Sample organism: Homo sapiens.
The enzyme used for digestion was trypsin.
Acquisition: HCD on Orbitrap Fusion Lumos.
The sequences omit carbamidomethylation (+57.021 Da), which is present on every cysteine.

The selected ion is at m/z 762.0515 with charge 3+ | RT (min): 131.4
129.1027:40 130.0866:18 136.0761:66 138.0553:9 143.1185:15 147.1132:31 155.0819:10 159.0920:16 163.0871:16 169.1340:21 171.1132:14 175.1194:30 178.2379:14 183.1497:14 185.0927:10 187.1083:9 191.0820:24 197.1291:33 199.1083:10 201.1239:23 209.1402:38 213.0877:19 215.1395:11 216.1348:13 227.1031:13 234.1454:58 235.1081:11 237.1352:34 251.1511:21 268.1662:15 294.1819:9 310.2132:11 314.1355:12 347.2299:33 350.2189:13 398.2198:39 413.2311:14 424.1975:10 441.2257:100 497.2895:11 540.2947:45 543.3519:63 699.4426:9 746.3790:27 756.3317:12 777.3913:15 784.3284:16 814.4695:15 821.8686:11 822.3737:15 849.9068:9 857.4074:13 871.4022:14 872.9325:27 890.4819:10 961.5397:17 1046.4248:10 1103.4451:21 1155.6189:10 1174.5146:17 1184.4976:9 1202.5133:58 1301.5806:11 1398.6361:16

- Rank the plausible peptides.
  [+43.0058]-FLHVPDTFEGHFDGVPVISK - good, 85%

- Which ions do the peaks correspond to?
  y1-H2O = 129.1027; y1-NH3 = 130.0866; y1 = 147.1132; a1 = 163.0871; b1 = 191.0820; y4-NH3 2+ = 215.1395; y2-H2O = 216.1348; y2 = 234.1454; PVI internal = 310.2132; PDT internal = 314.1355; y3 = 347.2299; LHV internal = 350.2189; a3 = 413.2311; b3 = 441.2257; b4 = 540.2947; y5 = 543.3519; y7 = 699.4426; y8 = 814.4695; b14 2+ = 821.8686; b14 2+ iso1 = 822.3737; b15 2+ = 871.4022; y16 2+ = 872.9325; y9 = 961.5397; y11 = 1155.6189

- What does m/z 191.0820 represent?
  Peak at m/z 191.0820, assigned b1: the first residue (F), charge 1+.

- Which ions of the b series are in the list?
  b1, b3, b4, b14 and b15.

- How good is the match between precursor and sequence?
  The deviation from the calculated m/z of 762.0514 is +0.1 ppm.

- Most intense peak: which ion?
  Ion: b3. m/z: 441.2257. Corresponds to the first 3 residues (FLH), charge 1+.